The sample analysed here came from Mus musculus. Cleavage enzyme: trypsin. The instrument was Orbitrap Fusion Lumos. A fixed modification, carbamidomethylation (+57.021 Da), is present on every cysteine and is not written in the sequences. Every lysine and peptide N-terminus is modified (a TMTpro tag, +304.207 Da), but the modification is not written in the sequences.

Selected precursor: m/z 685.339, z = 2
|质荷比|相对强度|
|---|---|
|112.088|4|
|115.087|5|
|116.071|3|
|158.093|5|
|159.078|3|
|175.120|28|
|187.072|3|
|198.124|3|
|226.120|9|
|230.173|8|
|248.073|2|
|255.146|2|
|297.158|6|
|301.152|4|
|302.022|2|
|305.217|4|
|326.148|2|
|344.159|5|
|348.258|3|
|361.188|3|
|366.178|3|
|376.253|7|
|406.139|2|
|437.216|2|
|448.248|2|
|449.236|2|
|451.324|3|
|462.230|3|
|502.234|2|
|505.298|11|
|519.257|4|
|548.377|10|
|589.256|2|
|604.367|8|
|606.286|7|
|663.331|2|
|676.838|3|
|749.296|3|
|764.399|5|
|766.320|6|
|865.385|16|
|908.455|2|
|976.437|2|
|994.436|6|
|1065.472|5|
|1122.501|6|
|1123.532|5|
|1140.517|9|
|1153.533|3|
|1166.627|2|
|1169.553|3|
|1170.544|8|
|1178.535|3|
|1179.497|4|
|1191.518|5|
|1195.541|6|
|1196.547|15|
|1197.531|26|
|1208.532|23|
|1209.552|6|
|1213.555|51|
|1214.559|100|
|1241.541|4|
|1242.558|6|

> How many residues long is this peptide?
10 residues in total.

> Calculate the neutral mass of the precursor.
From (m/z − 1.00728) × 2 we get 1368.663 Da.

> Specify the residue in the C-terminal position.
Arginine [R].

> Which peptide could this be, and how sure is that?
AEVCSGTGER, confident

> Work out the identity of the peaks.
{"imm(R-17)": 112.088, "y(1)-17": 158.093, "y(1)": 175.120, "cleaved tag": 305.217, "y(3)-17": 344.159, "a(1)": 348.258, "y(3)": 361.188, "b(1)": 376.253, "int CSGT": 406.139, "y(4)": 462.230, "y(5)-17": 502.234, "b(2)": 505.298, "y(5)": 519.257, "y(6)-17": 589.256, "b(3)": 604.367, "y(6)": 606.286, "parent-17^2+": 676.838, "y(7)-17": 749.296, "b(4)": 764.399, "y(7)": 766.320, "y(8)": 865.385, "b(6)": 908.455, "y(9)-18": 976.437, "y(9)": 994.436}

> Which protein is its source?
Ryanodine receptor 2 (Ryr2, E9Q401), residues 1075 to 1084.

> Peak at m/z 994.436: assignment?
m/z 994.436: y(9), the last 9 residues (EVCSGTGER), charge 1+.